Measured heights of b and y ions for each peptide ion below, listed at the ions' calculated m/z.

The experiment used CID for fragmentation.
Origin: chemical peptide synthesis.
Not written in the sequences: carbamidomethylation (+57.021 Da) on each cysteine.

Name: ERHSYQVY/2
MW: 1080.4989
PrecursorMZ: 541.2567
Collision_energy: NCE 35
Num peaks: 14
182.0812 5 y1
281.1496 8 y2
286.1510 3 b2
337.1562 1 b5^2
401.1855 45 b6^2
409.2082 2 y3
423.2099 2 b3
450.7198 100 b7^2
476.7354 2 y7^2
510.2419 5 b4
673.3052 7 b5
796.3624 3 y6
801.3638 17 b6
900.4323 4 b7

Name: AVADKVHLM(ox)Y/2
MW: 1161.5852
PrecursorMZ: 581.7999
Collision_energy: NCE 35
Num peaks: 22
171.1128 8 b2
182.0812 1 y1
242.1499 5 b3
292.6738 1 b6^2
329.1166 26 y2
357.1768 9 b4
361.2032 3 b7^2
403.7151 8 y6^2
417.7452 11 b8^2
442.2006 24 y3
461.2286 7 y7^2
485.2718 6 b5
491.2629 75 b9^2
496.7471 100 y8^2
546.2813 18 y9^2
584.3402 1 b6
678.3279 17 y5
721.3992 39 b7
806.4229 18 y6
834.4832 39 b8
921.4499 19 y7
992.4870 67 y8

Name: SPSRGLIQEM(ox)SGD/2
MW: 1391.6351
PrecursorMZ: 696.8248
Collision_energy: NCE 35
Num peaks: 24
278.0983 11 y3
299.6690 1 b6^2
425.1337 18 y4
428.2252 10 b4
484.7616 4 b9^2
485.2467 6 b5
554.1763 17 y5
558.2793 30 b10^2
561.2664 2 y10^2
598.3307 33 b6
601.7953 28 b11^2
604.7824 11 y11^2
630.3061 25 b12^2
653.3088 12 y12^2
682.2349 43 y6
711.4148 100 b7
795.3189 18 y7
839.4734 61 b8
908.4030 1 y8
965.4244 10 y9
968.5160 33 b9
1115.5514 21 b10
1121.5255 2 y10
1208.5576 3 y11

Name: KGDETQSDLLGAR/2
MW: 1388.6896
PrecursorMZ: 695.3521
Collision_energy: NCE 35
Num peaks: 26
246.1561 2 y2
301.1506 12 b3
303.1775 14 y3
366.2060 1 y7^2
416.2616 14 y4
430.1932 6 b4
431.1829 1 b8^2
487.7249 1 b9^2
529.3456 100 y5
531.2409 6 b5
572.7776 2 b11^2
631.3046 3 y12^2
644.3726 20 y6
659.2995 7 b6
731.4046 53 y7
746.3315 4 b7
859.4632 39 y8
861.3585 57 b8
960.5109 57 y9
974.4425 7 b9
1087.5266 14 b10
1089.5535 34 y10
1144.5481 3 b11
1204.5804 16 y11
1215.5852 7 b12
1261.6019 63 y12

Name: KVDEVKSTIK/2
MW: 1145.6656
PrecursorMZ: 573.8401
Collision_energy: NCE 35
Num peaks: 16
260.1969 10 y2
343.1976 50 b3
444.2453 10 b8^2
448.2766 33 y4
460.2584 26 y8^2
472.2402 5 b4
500.7873 19 b9^2
509.7926 95 y9^2
675.4399 50 y6
699.4036 38 b6
786.4356 17 b7
804.4825 43 y7
887.4833 2 b8
919.5095 100 y8
1000.5673 83 b9
1018.5779 90 y9

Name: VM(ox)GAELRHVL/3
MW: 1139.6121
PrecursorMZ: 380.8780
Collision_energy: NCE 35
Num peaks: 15
132.1019 4 y1
231.1703 7 y2
247.1111 11 b2
304.1326 8 b3
319.2108 86 y5^2
368.2292 5 y3
375.1697 2 b4
419.2507 3 y7^2
447.7614 100 y8^2
455.7318 39 b8^2
504.2122 18 b5
505.2660 41 b9^2
521.2791 67 y9^2
524.3303 2 y4
637.4144 1 y5

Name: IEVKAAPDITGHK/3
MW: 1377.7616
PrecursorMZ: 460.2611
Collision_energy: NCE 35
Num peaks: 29
147.1128 2 y1
221.6241 3 y4^2
243.1339 29 b2
271.1708 1 b5^2
278.1661 25 y5^2
284.1717 2 y2
306.6894 3 b6^2
341.1932 14 y3
342.2024 5 b3
355.2158 2 b7^2
384.2060 26 y7^2
412.7292 12 b8^2
419.7245 3 y8^2
442.2408 44 y4
469.2713 3 b9^2
470.2973 2 b4
519.7951 27 b10^2
541.3344 2 b5
555.3250 11 y5
568.8248 100 y11^2
612.3715 16 b6
616.8353 5 b12^2
633.3461 25 y12^2
670.3519 7 y6
767.4046 11 y7
824.4512 32 b8
838.4418 4 y8
909.4789 11 y9
937.5353 3 b9